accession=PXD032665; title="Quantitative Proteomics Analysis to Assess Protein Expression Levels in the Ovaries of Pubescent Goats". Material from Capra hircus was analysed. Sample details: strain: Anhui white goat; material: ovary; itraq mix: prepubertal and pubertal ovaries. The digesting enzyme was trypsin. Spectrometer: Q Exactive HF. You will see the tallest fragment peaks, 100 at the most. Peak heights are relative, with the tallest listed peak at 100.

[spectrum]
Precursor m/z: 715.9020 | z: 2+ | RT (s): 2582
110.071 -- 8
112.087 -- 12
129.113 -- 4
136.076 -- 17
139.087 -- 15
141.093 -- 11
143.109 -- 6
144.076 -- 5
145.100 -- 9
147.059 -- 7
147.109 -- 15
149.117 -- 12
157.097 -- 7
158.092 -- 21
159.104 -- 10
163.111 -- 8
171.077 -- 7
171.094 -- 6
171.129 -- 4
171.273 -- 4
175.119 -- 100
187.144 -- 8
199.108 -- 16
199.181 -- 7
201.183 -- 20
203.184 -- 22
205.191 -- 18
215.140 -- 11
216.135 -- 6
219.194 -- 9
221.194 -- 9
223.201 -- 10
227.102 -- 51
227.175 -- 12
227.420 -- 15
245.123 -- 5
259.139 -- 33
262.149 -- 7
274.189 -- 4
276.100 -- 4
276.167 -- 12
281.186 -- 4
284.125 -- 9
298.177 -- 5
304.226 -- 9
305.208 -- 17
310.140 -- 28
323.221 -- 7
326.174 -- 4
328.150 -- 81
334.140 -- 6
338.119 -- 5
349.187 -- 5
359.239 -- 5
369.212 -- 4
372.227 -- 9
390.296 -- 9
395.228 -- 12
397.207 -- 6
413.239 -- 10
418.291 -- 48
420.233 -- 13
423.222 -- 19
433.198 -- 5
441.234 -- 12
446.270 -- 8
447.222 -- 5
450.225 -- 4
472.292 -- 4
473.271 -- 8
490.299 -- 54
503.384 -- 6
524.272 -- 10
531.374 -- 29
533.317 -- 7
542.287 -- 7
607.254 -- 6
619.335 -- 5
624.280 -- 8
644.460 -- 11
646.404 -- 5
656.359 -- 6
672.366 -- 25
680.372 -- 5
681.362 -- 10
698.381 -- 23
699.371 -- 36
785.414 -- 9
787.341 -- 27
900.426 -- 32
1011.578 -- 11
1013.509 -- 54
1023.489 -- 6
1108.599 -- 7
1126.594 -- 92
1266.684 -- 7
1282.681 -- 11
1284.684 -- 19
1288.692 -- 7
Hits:
* [+304.2054]-LLIYC[+71.0371]TSSR [90%]
PTMs: an iTRAQ 8-plex tag on the N-terminus and propionamide on C5
Intensity explained: 28%
Cleavages seen: 8 of 8
Source protein: Ig-like domain-containing protein (A0A452E4Q7)
Location: 48-56
Organism: Capra hircus
Neutral mass: 1429.789 Da
Stretches of unproven order: none
Ion assignments:
175.119,y1
1013.509,y8
418.291,b1
900.426,y7
531.374,b2
787.341,y6
158.092,y1-NH3
136.076,imm. Y
112.087,imm. R-NH3
644.460,b3
390.296,a1
624.280,y5
262.149,y2
607.254,y5-NH3
503.384,a2
245.123,y2-NH3
433.198,y4-NH3
349.187,y3
450.225,y4
129.113,imm. R